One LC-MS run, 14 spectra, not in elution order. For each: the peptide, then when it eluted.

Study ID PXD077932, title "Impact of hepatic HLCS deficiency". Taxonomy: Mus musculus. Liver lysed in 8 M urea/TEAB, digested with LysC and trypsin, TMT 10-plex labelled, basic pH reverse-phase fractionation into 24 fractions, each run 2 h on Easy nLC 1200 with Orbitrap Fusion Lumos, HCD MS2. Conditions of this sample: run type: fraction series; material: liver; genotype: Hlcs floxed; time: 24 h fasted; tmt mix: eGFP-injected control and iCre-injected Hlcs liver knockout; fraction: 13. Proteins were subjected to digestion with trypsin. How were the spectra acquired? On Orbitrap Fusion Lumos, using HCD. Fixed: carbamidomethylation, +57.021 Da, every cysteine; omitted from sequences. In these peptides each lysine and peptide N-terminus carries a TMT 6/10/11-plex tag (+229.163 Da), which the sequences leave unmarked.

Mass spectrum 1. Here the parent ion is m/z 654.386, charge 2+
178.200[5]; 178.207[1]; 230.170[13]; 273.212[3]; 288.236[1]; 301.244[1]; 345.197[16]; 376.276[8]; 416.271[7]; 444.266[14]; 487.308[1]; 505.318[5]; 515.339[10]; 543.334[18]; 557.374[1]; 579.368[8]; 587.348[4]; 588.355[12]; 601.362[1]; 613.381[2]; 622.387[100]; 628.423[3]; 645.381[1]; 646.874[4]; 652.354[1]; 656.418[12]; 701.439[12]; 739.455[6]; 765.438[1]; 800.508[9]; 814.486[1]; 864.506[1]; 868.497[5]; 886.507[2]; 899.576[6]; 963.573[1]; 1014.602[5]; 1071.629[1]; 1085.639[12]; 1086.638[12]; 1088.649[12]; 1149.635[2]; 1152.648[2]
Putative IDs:
* DVVLM[+15.9949]EK (confidence 0.99)
Peak identities: 230.17 (whole tag), 345.20 (b1+), 376.28 (y1+), 416.27 (a2+), 444.27 (b2+), 487.31 (y2-H2O+), 505.32 (y2+), 515.34 (a3+), 543.33 (b3+), 588.36 (y3-CH4SO+), 622.39 (parent-CH4SO++), 628.42 (a4+), 645.38 (parent-H2O++), 652.35 (y3+), 656.42 (b4+), 701.44 (y4-CH4SO+), 739.46 (b5-CH4SO+), 765.44 (y4+), 800.51 (y5-CH4SO+), 864.51 (y5+), 868.50 (b6-CH4SO+), 899.58 (y6-CH4SO+), 963.57 (y6+)
Eluted at 45.4 min

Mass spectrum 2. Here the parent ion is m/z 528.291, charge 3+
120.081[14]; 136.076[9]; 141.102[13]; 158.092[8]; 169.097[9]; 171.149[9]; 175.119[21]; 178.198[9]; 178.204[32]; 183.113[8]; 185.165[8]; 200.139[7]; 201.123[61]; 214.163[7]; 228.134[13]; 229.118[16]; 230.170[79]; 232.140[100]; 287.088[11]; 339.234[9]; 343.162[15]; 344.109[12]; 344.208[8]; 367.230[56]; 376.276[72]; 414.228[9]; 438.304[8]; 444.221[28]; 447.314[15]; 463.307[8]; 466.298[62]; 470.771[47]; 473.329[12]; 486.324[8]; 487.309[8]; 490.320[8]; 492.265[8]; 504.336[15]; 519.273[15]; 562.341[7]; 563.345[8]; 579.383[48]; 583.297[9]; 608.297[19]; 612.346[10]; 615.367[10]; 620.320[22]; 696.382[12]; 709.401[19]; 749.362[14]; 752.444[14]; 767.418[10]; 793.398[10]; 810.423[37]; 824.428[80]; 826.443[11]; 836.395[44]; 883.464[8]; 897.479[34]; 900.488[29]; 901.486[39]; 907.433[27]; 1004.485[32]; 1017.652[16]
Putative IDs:
* HVLPASETACLR (confidence 0.99)
Peak identities: 158.09 (y1-NH3+), 175.12 (y1+), 230.17 (whole tag), 339.23 (a1+), 367.23 (b1+), 438.30 (a2+), 466.30 (b2+), 519.27 (y4+), 579.38 (b3+), 620.32 (y5+), 749.36 (y6+), 836.40 (y7+), 907.43 (y8+), 1004.49 (y9+)
Eluted at 38.0 min

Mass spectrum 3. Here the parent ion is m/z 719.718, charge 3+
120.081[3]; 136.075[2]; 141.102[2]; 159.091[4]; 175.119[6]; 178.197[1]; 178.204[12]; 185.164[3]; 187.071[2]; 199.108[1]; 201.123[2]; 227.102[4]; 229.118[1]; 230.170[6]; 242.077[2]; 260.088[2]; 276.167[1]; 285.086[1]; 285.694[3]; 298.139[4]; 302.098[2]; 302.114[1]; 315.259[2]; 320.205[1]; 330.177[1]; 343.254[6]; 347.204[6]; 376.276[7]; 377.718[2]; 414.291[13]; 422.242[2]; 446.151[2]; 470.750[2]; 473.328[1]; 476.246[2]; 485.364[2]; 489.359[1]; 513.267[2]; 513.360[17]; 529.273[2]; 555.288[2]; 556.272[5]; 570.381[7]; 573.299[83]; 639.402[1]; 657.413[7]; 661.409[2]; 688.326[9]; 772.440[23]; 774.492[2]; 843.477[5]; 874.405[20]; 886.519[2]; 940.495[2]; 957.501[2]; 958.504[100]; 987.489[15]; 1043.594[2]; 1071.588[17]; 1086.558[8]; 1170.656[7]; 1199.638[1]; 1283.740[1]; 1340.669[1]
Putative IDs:
* IAVGSDADIVIWDPEATR (confidence 0.99)
Peak identities: 159.09 (imm(W)), 175.12 (y1+), 187.07 (internal DA), 199.11 (internal PE-CO), 201.12 (internal DI-CO), 227.10 (internal PE), 229.12 (internal DI), 230.17 (whole tag), 242.08 (internal GSD-H2O), 260.09 (internal GSD), 276.17 (y2+), 298.14 (internal PEA), 302.10 (internal DAD), 302.11 (internal WD), 315.26 (a1+), 330.18 (y3-NH3+), 343.25 (b1+), 347.20 (y3+), 414.29 (b2+), 476.25 (y4+), 485.36 (a3+), 513.36 (b3+), 555.29 (y5-H2O+), 556.27 (y5-NH3+), 570.38 (b4+), 573.30 (y5+), 639.40 (b5-H2O+), 657.41 (b5+), 688.33 (y6+), 772.44 (b6+), 843.48 (b7+), 874.41 (y7+), 940.50 (b8-H2O+), 958.50 (b8+), 987.49 (y8+), 1043.59 (a9+), 1071.59 (b9+), 1086.56 (y9+), 1170.66 (b10+), 1199.64 (y10+), 1283.74 (b11+)
Eluted at 71.0 min

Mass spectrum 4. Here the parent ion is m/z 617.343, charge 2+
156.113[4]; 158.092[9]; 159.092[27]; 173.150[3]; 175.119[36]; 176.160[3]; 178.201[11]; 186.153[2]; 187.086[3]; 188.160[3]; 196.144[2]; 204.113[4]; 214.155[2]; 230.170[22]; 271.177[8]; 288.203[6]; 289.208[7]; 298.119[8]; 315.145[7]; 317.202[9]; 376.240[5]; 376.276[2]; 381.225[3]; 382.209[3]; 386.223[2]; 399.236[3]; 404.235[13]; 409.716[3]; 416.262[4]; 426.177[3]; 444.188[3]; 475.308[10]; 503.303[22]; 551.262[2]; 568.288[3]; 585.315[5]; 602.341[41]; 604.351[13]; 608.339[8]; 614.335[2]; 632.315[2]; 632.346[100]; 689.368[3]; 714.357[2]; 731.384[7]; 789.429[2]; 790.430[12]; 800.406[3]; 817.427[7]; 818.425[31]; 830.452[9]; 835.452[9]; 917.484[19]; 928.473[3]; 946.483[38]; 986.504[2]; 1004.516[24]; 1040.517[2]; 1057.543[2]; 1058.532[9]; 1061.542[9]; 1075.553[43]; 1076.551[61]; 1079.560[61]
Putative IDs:
* SSVEWQIR (confidence 0.99)
Peak identities: 158.09 (y1-NH3+), 159.09 (imm(W)), 175.12 (y1+), 230.17 (whole tag), 271.18 (y2-NH3+), 288.20 (y2+), 289.21 (a1+), 315.15 (internal WQ), 317.20 (b1+), 376.24 (a2+), 386.22 (b2-H2O+), 399.24 (y3-NH3+), 404.24 (b2+), 416.26 (y3+), 426.18 (internal EWQ-H2O), 444.19 (internal EWQ), 475.31 (a3+), 503.30 (b3+), 585.32 (y4-NH3+), 602.34 (y4+), 604.35 (a4+), 608.34 (parent-H2O++), 614.34 (b4-H2O+), 632.35 (b4+), 714.36 (y5-NH3+), 731.38 (y5+), 790.43 (a5+), 818.43 (b5+), 830.45 (y6+), 917.48 (y7+), 928.47 (b6-H2O+), 946.48 (b6+)
Eluted at 50.4 min

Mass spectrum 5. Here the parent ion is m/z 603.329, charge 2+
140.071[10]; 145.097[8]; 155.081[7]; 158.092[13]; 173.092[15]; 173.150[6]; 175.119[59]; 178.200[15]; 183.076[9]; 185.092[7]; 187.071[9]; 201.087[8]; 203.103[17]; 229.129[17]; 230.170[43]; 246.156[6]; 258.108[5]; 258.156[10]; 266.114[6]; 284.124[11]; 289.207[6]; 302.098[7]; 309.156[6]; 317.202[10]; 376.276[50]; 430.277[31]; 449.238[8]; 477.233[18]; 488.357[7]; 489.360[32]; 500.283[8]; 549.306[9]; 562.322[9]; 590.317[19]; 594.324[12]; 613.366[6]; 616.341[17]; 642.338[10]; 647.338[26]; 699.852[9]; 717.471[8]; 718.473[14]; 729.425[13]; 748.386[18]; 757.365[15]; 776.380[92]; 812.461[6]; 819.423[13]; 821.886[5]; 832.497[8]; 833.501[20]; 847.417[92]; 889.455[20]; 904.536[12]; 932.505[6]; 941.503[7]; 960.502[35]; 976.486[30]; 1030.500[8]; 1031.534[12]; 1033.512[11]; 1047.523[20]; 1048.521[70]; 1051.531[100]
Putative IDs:
* SCLGEALAR (confidence 0.98)
Peak identities: 158.09 (y1-NH3+), 173.09 (internal EA-CO), 175.12 (y1+), 183.08 (internal EA-H2O), 187.07 (internal GE), 201.09 (internal EA), 229.13 (y2-NH3+), 230.17 (whole tag), 246.16 (y2+), 258.11 (internal GEA), 289.21 (a1+), 317.20 (b1+), 430.28 (y4+), 449.24 (a2+), 477.23 (b2+), 562.32 (a3+), 590.32 (b3+), 594.32 (parent-H2O++), 616.34 (y6+), 647.34 (b4+), 729.43 (y7+), 748.39 (a5+), 776.38 (b5+), 819.42 (a6+), 847.42 (b6+), 889.46 (y8+), 932.51 (a7+), 960.50 (b7+), 1031.53 (b8+)
Eluted at 42.0 min

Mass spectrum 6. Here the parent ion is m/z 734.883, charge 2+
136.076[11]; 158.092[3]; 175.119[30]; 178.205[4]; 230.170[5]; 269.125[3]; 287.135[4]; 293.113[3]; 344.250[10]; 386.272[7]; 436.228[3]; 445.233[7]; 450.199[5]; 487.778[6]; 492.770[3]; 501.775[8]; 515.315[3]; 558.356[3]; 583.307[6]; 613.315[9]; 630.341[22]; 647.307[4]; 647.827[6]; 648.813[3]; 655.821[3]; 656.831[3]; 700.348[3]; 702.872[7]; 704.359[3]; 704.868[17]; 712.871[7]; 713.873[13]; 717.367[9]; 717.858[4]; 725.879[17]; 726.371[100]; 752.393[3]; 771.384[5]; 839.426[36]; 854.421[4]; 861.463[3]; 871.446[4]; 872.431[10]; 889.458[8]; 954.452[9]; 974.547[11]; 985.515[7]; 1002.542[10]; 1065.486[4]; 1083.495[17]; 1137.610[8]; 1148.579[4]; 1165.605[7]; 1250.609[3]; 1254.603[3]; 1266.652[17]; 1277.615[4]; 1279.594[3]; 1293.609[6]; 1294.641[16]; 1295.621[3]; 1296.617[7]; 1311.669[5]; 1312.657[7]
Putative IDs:
* REDSATLYER (confidence 0.99)
Peak identities: 136.08 (imm(Y)), 158.09 (y1-NH3+), 175.12 (y1+), 230.17 (whole tag), 287.14 (y2-NH3+), 293.11 (internal YE), 386.27 (b1+), 436.23 (b6-H2O++), 445.23 (b6++), 450.20 (y3-NH3+), 492.77 (b7-H2O++), 501.78 (b7++), 515.32 (b2+), 583.31 (b8++), 613.32 (b3-NH3+), 630.34 (b3+), 647.83 (b9++), 700.35 (b4-NH3+), 717.37 (b4+), 725.88 (parent-H2O++), 726.37 (parent-NH3++), 752.39 (y6+), 771.38 (b5-NH3+), 839.43 (y7+), 861.46 (a6+), 871.45 (b6-H2O+), 872.43 (b6-NH3+), 889.46 (b6+), 954.45 (y8+), 974.55 (a7+), 985.52 (b7-NH3+), 1002.54 (b7+), 1065.49 (y9-H2O+), 1083.50 (y9+), 1137.61 (a8+), 1148.58 (b8-NH3+), 1165.61 (b8+), 1266.65 (a9+), 1277.62 (b9-NH3+), 1294.64 (b9+)
Eluted at 27.5 min

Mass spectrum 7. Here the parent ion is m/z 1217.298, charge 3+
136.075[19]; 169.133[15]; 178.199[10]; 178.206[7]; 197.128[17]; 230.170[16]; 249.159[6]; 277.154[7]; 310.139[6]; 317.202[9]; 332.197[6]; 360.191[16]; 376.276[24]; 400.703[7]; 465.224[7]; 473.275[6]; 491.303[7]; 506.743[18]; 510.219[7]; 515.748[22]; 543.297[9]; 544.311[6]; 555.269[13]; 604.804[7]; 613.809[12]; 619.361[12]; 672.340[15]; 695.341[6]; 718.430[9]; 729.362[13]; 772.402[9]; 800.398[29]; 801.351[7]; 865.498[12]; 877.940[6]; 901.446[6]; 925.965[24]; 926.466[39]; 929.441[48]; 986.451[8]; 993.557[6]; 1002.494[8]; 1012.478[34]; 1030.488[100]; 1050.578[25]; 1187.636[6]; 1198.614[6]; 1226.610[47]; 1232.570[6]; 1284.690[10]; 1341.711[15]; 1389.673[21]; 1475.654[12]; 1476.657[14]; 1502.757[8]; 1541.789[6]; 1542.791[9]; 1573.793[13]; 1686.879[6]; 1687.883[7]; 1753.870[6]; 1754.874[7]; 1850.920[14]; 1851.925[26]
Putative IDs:
* SPEEGAETPVYLALLPPDAEGPHGQFVQDK (confidence 0.99)
Peak identities: 136.08 (imm(Y)), 169.13 (internal PV-CO), 197.13 (internal PV), 230.17 (whole tag), 249.16 (internal YL-CO), 277.15 (internal YL), 310.14 (internal PPD), 317.20 (b1+), 360.19 (internal PVY), 376.28 (y1+), 473.28 (internal PVYL), 491.30 (y2+), 510.22 (internal PPDAE), 543.30 (b3+), 544.31 (internal PVYLA), 619.36 (y3+), 672.34 (b4+), 718.43 (y4+), 729.36 (b5+), 772.40 (a6+), 800.40 (b6+), 865.50 (y5+), 901.45 (a7+), 925.97 (y15++), 926.47 (y15++ isotope), 929.44 (b7+), 993.56 (y6+), 1002.49 (a8+), 1012.48 (b8-H2O+), 1030.49 (b8+), 1050.58 (y7+), 1187.64 (y8+), 1198.61 (a10+), 1226.61 (b10+), 1284.69 (y9+), 1341.71 (y10+), 1389.67 (b11+), 1502.76 (b12+), 1541.79 (y12+), 1542.79 (y12+ isotope), 1573.79 (b13+), 1686.88 (b14+), 1687.88 (b14+ isotope), 1753.87 (y14+), 1754.87 (y14+ isotope), 1850.92 (y15+), 1851.93 (y15+ isotope)
Eluted at 67.7 min

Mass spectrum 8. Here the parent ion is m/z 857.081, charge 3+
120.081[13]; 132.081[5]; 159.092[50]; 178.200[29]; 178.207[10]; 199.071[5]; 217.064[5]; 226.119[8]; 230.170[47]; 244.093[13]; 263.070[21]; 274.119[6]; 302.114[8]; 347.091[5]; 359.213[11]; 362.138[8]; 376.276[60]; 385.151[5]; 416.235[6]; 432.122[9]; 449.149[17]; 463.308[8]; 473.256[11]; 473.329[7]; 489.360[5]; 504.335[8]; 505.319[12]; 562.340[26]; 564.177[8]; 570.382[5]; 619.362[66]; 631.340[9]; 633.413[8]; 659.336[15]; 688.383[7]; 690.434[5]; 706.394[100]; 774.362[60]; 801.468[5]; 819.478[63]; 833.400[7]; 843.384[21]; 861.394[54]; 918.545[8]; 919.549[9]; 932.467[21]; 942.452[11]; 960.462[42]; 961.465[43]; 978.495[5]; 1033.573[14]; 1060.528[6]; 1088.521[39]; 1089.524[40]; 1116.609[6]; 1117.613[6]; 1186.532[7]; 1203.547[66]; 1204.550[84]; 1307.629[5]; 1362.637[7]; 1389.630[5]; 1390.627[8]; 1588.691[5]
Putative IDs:
* EGGWDSVQDWM[+15.9949]DVLSGGEK (confidence 0.99)
Peak identities: 159.09 (imm(W)), 230.17 (whole tag), 244.09 (internal QD), 263.07 (internal M[+15.9949]D), 274.12 (internal WD-CO), 302.11 (internal WD), 359.21 (b1+), 362.14 (internal M[+15.9949]DV), 376.28 (y1+), 416.24 (b2+), 449.15 (internal DWM[+15.9949]), 473.26 (b3+), 505.32 (y2+), 562.34 (y3+), 564.18 (internal DWM[+15.9949]D), 619.36 (y4+), 631.34 (a4+), 659.34 (b4+), 688.38 (y5-H2O+), 706.39 (y5+), 774.36 (b5+), 801.47 (y6-H2O+), 819.48 (y6+), 833.40 (a6+), 843.38 (b6-H2O+), 861.39 (b6+), 918.55 (y7+), 919.55 (y7+ isotope), 932.47 (a7+), 942.45 (b7-H2O+), 960.46 (b7+), 961.47 (b7+ isotope), 1033.57 (y8+), 1060.53 (a8+), 1088.52 (b8+), 1089.52 (b8+ isotope), 1116.61 (y9-CH4SO+), 1117.61 (y9-CH4SO+ isotope), 1186.53 (b9-NH3+), 1203.55 (b9+), 1204.55 (b9+ isotope), 1389.63 (b10+)
Eluted at 72.9 min

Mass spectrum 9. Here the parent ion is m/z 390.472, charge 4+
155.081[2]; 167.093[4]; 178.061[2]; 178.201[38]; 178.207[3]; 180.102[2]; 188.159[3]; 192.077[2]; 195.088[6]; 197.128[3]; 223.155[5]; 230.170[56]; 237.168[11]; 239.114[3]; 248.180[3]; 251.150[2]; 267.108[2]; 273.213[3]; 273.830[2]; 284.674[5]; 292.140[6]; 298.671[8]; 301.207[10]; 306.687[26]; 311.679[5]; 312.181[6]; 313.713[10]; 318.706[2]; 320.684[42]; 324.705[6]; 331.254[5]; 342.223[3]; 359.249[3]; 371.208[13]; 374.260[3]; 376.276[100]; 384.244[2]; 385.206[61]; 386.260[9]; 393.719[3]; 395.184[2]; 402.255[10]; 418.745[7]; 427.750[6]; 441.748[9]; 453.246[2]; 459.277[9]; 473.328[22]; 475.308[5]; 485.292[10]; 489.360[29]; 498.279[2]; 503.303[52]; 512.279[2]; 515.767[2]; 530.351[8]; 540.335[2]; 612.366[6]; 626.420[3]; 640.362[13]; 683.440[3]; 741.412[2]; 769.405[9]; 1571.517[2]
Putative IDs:
* ATTHEIM[+15.9949]GPK (confidence 0.99)
Peak identities: 155.08 (internal GP), 230.17 (whole tag), 237.17 (y2++), 239.11 (internal TH), 267.11 (internal HE), 273.21 (a1+), 301.21 (b1+), 311.68 (b4-H2O++), 320.68 (b4++), 359.25 (y1-NH3+), 374.26 (a2+), 376.28 (y1+), 384.24 (b2-H2O+), 385.21 (b5++), 402.26 (b2+), 441.75 (b6++), 473.33 (y2+), 475.31 (a3+), 485.29 (b3-H2O+), 503.30 (b3+), 530.35 (y3+), 612.37 (a4+), 640.36 (b4+), 741.41 (a5+), 769.41 (b5+)
Eluted at 27.8 min

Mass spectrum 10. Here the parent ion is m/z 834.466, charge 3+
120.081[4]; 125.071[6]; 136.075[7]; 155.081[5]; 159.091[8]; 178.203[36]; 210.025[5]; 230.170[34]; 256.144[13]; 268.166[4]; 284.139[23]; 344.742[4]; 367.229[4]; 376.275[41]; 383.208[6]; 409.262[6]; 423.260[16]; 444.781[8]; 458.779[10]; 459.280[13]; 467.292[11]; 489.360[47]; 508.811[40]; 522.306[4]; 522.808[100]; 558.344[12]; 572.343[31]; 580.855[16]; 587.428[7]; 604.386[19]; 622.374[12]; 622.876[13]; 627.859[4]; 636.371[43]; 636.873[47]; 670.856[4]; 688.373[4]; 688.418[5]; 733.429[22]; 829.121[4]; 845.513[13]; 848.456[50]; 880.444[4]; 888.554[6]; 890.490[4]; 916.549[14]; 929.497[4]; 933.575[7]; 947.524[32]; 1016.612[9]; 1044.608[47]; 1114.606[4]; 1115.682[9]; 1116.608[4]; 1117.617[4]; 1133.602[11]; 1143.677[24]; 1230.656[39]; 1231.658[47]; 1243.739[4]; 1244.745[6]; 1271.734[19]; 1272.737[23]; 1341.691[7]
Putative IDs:
* KEEAQVQPWVDEDLK (confidence 0.99)
Peak identities: 159.09 (imm(W)), 230.17 (whole tag), 256.14 (internal PW-CO), 284.14 (internal PW), 376.28 (y1+), 383.21 (internal PWV), 423.26 (b3++), 458.78 (b4++), 489.36 (y2+), 522.81 (b5++), 572.34 (b6++), 587.43 (b1+), 604.39 (y3+), 627.86 (b7-NH3++), 636.37 (b7++), 636.87 (b7++ isotope), 670.86 (y9-H2O++), 733.43 (y4+), 845.51 (b3+), 848.46 (y5+), 888.55 (a4+), 916.55 (b4+), 947.52 (y6+), 1016.61 (a5+), 1044.61 (b5+), 1115.68 (a6+), 1133.60 (y7+), 1143.68 (b6+), 1230.66 (y8+), 1231.66 (y8+ isotope), 1243.74 (a7+), 1244.75 (a7+ isotope), 1271.73 (b7+), 1272.74 (b7+ isotope), 1341.69 (y9-NH3+)
Eluted at 57.5 min

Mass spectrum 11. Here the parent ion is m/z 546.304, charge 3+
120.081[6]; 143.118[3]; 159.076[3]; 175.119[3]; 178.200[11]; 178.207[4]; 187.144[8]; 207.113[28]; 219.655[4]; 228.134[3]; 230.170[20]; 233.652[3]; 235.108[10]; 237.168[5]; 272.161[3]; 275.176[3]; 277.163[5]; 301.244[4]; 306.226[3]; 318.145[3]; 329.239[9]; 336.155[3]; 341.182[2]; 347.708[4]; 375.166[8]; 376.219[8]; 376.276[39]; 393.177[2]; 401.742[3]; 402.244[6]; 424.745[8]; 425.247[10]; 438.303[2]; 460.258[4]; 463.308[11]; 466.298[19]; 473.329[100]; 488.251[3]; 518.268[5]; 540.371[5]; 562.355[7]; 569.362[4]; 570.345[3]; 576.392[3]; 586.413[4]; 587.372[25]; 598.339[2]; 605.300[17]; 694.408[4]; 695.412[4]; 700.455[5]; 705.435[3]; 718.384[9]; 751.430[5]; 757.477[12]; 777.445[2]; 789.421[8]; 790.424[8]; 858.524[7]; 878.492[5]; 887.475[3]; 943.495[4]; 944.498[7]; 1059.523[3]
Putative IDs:
* VHLDGPALSSQQR (confidence 0.99)
Peak identities: 175.12 (y1+), 230.17 (whole tag), 233.65 (b2++), 272.16 (internal ALS), 301.24 (a1+), 329.24 (b1+), 347.71 (b4++), 376.22 (b5++), 424.75 (b6++), 438.30 (a2+), 466.30 (b2+), 518.27 (y4+), 605.30 (y5+), 694.41 (b4+), 718.38 (y6+), 751.43 (b5+), 789.42 (y7+), 790.42 (y7+ isotope), 943.50 (y9+)
Eluted at 39.7 min

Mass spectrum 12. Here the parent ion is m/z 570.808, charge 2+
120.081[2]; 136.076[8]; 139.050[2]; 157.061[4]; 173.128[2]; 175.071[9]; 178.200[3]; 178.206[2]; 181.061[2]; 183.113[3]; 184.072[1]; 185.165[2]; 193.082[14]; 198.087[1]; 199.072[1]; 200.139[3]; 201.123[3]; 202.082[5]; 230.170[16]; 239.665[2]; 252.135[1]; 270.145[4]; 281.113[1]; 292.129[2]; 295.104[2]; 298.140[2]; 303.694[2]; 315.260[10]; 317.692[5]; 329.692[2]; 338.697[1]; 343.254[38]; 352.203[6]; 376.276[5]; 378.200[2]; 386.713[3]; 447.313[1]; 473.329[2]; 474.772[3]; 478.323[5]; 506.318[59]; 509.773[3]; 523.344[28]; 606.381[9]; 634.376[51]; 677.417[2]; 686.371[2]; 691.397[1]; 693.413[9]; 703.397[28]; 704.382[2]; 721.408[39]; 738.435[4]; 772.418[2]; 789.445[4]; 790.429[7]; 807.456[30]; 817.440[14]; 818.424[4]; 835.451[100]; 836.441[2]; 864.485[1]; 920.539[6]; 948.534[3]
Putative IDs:
* IYQSNISS (confidence 0.95)
Peak identities: 136.08 (imm(Y)), 173.13 (internal IS-CO), 175.07 (y2-H2O+), 183.11 (internal IS-H2O), 184.07 (internal SN-H2O), 193.08 (y2+), 201.12 (internal IS), 202.08 (internal SN), 230.17 (whole tag), 292.13 (internal YQ), 315.26 (a1+), 343.25 (b1+), 478.32 (a2+), 506.32 (b2+), 606.38 (a3+), 634.38 (b3+), 693.41 (a4+), 703.40 (b4-H2O+), 704.38 (b4-NH3+), 721.41 (b4+), 807.46 (a5+), 817.44 (b5-H2O+), 818.42 (b5-NH3+), 835.45 (b5+), 920.54 (a6+), 948.53 (b6+)
Eluted at 44.4 min

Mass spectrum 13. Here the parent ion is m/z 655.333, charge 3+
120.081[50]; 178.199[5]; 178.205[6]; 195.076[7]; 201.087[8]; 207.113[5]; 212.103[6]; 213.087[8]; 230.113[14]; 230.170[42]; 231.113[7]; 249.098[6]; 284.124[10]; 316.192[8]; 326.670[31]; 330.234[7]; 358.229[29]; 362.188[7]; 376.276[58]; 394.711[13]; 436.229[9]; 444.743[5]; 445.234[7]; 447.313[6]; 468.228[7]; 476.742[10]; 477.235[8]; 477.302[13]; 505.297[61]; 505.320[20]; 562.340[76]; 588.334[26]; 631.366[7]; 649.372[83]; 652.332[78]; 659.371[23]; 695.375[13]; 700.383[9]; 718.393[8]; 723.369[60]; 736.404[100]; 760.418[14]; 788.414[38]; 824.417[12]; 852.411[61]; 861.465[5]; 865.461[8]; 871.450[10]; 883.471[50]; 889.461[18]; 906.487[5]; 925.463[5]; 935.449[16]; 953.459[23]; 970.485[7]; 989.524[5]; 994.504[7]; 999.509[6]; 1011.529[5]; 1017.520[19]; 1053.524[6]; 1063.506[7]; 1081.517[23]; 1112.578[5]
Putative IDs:
* QFM[+15.9949]AETQFSSGEK (confidence 0.99)
Peak identities: 120.08 (imm(F)), 201.09 (internal AE), 212.10 (internal TQ-H2O), 230.11 (internal TQ), 230.17 (whole tag), 330.23 (a1+), 358.23 (b1+), 376.28 (y1+), 477.30 (a2+), 505.30 (b2+), 505.32 (y2+), 562.34 (y3+), 588.33 (b3-CH4SO+), 631.37 (y4-H2O+), 649.37 (y4+), 652.33 (b3+), 659.37 (b4-CH4SO+), 695.38 (a4+), 718.39 (y5-H2O+), 723.37 (b4+), 736.40 (y5+), 788.41 (b5-CH4SO+), 824.42 (a5+), 852.41 (b5+), 865.46 (y6-H2O+), 883.47 (y6+), 889.46 (b6-CH4SO+), 925.46 (a6+), 935.45 (b6-H2O+), 953.46 (b6+), 994.50 (y7-NH3+), 1011.53 (y7+), 1017.52 (b7-CH4SO+), 1053.52 (a7+), 1063.51 (b7-H2O+), 1081.52 (b7+), 1112.58 (y8+)
Eluted at 50.7 min

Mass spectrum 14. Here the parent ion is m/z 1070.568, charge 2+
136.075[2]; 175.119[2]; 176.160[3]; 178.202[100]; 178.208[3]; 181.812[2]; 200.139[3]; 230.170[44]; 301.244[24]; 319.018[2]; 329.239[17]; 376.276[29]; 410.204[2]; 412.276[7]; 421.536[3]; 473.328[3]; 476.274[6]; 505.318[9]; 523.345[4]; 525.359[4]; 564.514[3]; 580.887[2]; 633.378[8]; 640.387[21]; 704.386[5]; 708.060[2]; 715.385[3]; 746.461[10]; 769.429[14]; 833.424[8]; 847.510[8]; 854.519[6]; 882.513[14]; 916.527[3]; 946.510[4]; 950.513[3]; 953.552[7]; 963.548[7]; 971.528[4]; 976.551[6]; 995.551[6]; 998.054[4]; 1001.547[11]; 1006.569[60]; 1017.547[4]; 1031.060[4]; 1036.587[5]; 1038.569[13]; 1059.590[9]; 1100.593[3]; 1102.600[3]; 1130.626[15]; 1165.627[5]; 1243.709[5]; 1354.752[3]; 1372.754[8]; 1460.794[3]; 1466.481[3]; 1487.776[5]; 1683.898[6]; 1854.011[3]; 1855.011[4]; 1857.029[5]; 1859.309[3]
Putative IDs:
* VM[+15.9949]LDELAM[+15.9949]ETLQEK (confidence 0.99)
Peak identities: 230.17 (whole tag), 301.24 (a1+), 329.24 (b1+), 376.28 (y1+), 412.28 (b2-CH4SO+), 476.27 (b2+), 505.32 (y2+), 525.36 (b3-CH4SO+), 633.38 (y3+), 640.39 (b4-CH4SO+), 704.39 (b4+), 746.46 (y4+), 769.43 (b5-CH4SO+), 833.42 (b5+), 847.51 (y5+), 882.51 (b6-CH4SO+), 946.51 (b6+), 953.55 (b7-CH4SO+), 976.55 (y6+), 1017.55 (b7+), 1038.57 (parent-CH4SO++), 1059.59 (y7-CH4SO+), 1100.59 (b8-CH4SO+), 1130.63 (y8-CH4SO+), 1243.71 (y9-CH4SO+), 1372.75 (y10-CH4SO+), 1487.78 (y11-CH4SO+)
Eluted at 67.7 min